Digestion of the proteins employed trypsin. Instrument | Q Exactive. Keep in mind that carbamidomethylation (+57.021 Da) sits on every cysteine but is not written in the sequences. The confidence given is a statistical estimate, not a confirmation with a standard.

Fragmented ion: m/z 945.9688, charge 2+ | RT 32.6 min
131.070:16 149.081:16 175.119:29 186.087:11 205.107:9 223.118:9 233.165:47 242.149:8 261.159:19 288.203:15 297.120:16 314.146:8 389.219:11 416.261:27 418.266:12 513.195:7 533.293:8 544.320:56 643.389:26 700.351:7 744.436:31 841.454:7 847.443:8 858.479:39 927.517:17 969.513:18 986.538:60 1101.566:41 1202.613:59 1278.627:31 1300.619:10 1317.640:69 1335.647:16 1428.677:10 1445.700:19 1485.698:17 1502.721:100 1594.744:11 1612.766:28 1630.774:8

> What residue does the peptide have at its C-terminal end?
Arginine, symbol R.

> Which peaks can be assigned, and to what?
| m/z | ion |
|---|---|
| 1502.721 | y13 |
| 1317.640 | y11 |
| 986.538 | y8 |
| 1202.613 | y10 |
| 544.320 | y4 |
| 233.165 | a2 |
| 1101.566 | y9 |
| 858.479 | y7 |
| 744.436 | y6 |
| 175.119 | y1 |
| 1612.766 | y14-H2O |
| 416.261 | y3 |
| 643.389 | y5 |
| 261.159 | b2 |
| 1445.700 | y12 |
| 969.513 | y8-NH3 |
| 1485.698 | y13-NH3 |
| 288.203 | y2 |
| 186.087 | internal QG |
| 389.219 | b3 |
| 1300.619 | y11-NH3 |
| 1428.677 | y12-NH3 |
| 242.149 | internal LQ |
| 1630.774 | y14 |
| 314.146 | internal QGQ |
| 841.454 | y7-NH3 |

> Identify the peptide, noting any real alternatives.
1. FLQGQDTDQNTVQQIR (0.99)

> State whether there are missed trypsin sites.
No.

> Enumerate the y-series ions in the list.
y1, y2, y3, y4, y5, y6, y7, y8, y9, y10, y11, y12, y13 and y14.